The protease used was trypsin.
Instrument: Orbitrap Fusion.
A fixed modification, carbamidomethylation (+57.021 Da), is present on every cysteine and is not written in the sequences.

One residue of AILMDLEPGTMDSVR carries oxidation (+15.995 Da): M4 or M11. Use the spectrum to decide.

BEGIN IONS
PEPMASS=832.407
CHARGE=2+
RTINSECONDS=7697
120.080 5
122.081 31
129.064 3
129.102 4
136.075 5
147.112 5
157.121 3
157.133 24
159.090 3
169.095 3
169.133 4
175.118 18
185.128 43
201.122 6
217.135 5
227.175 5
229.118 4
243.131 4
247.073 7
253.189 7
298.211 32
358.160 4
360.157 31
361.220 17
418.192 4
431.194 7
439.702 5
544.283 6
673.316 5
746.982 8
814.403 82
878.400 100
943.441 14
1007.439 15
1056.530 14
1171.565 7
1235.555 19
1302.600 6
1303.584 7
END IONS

The location is M11: AILMDLEPGTM[+15.9949]DSVR. Ion(s) y8 at 878.400, y9 at 1007.439 and y11 at 1235.555: match for M11, no match for M4.

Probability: 0.98
Fragment matches:
157.133: a2
175.118: y1
185.128: b2
201.122: internal-DL-28
227.175: internal-IL
229.118: internal-DL
243.131: internal-LE
247.073: internal-MD
298.211: b3
358.160: internal-DLE
360.157: internal-LMD
361.220: y3
431.194: y8-17^2+
439.702: y8^2+
544.283: b5
814.403: y8-64
878.400: y8
943.441: y9-64
1007.439: y9
1056.530: y10-64
1235.555: y11
1302.600: y12-64
1303.584: b12